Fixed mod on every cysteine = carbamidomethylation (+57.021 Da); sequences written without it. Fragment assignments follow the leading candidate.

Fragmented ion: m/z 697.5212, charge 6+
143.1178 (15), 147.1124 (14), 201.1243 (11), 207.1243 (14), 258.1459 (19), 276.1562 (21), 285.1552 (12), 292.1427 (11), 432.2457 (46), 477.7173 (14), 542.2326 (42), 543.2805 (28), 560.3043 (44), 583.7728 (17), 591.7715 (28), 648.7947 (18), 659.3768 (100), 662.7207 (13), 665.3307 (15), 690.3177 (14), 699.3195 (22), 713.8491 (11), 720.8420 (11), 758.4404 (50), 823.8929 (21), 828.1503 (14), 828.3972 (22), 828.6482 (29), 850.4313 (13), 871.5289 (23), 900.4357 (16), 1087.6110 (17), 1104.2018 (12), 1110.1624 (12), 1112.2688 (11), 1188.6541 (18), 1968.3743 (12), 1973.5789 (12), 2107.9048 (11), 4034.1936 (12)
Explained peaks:
147.11	y1 +K
276.16	y2 +E
432.25	y4 +GV
560.30	y5 +Q
659.38	y6 +V
758.44	y7 +V
871.53	y8 +L
1087.61	y10 +TD
1188.65	y11 +T
477.72	b9++
542.23	b10++ +E
591.77	b11++ +V
648.79	b12++ +N
699.32	b13++ +T
258.15	y2-H2O
543.28	y5-NH3
690.32	b13-H2O++
201.12	int(IS)
285.16	int(VQG)
665.33	int(PHITTD)
Peptide: KGCQHSQGAEVNTISEHTETLHLSPHITTDLVVQGVEK
Match probability: 0.90
PTMs: only the fixed ones
Elemental formula: C177H287N53O62S
Explained intensity: 66%
Backbone bonds with an ion: 14 of 37
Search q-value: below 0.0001
Organism: Mus musculus
Neutral mass: 4179.084 Da

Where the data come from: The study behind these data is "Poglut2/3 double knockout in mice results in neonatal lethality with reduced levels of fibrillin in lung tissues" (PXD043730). The analysed material came from Mus musculus. Proteins were proteolysed with trypsin. The measurements used Q Exactive as the mass spectrometer and HCD for fragmentation.